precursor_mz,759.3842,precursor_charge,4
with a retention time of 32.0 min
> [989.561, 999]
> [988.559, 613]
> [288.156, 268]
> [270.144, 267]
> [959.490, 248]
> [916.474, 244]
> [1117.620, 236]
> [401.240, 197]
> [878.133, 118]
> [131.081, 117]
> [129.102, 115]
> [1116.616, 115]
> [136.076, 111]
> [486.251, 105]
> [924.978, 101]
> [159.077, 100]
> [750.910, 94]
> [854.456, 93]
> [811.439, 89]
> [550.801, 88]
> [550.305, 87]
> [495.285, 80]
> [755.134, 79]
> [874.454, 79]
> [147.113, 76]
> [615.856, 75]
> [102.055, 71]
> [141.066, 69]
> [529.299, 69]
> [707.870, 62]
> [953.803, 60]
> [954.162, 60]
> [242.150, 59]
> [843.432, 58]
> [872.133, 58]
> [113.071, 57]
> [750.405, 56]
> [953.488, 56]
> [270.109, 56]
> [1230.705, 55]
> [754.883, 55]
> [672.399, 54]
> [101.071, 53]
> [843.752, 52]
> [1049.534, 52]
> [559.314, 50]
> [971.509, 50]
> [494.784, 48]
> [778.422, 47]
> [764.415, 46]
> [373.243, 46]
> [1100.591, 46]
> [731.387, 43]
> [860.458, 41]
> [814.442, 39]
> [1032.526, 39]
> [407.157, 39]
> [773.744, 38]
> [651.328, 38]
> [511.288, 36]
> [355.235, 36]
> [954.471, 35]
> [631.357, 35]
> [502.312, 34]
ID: GTEDAEIRSQVTGYLLSKDYRDGAYVK
Confidence: 0.99
PTMs: none
Precursor mass error: +1.1 ppm
Backbone bonds with an ion: 14 of 26
Precursor neutral mass: 3033.508 Da
Ions assigned: {"101.071": "imm. Q", "102.055": "imm. E", "129.102": "y1-H2O", "131.081": "a2", "136.076": "imm. Y", "141.066": "b2-H2O", "147.113": "y1", "159.077": "b2", "270.109": "b3-H2O", "270.144": "y7^3+", "407.157": "int(DGAY)", "486.251": "y8^2+", "651.328": "y11^2+", "707.870": "y12^2+", "754.883": "p-H2O^4+", "755.134": "p-NH3^4+", "764.415": "y13^2+", "773.744": "y20^3+", "811.439": "y21^3+", "854.456": "y22^3+", "874.454": "y15^2+", "878.133": "y23^3+", "916.474": "y24^3+", "924.978": "y16^2+", "953.488": "y8-H2O", "954.471": "y8-NH3", "959.490": "y25^3+", "971.509": "y8", "1032.526": "b19^2+"}
Probably mixed in: SSLLQPLFEQARK/2 at m/z 758.93, with b3 288.156, b4 401.240, y4 502.312, b5 529.299, y5 631.357, y6 778.422, y8 988.559, y9 1116.616

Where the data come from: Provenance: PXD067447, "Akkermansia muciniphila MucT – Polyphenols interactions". Origin (species): Akkermansia muciniphila ATCC BAA-835. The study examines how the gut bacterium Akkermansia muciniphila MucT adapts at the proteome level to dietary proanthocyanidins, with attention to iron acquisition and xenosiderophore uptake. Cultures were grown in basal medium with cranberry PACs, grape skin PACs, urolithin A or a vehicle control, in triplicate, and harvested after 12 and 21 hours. Sample conditions: strain: MucT (ATCC BAA-835); material: cells; medium: basal medium; treatment: vehicle control; time: 21 h. Proteins were subjected to digestion with trypsin. Run on Orbitrap Exploris 480, fragmented with HCD.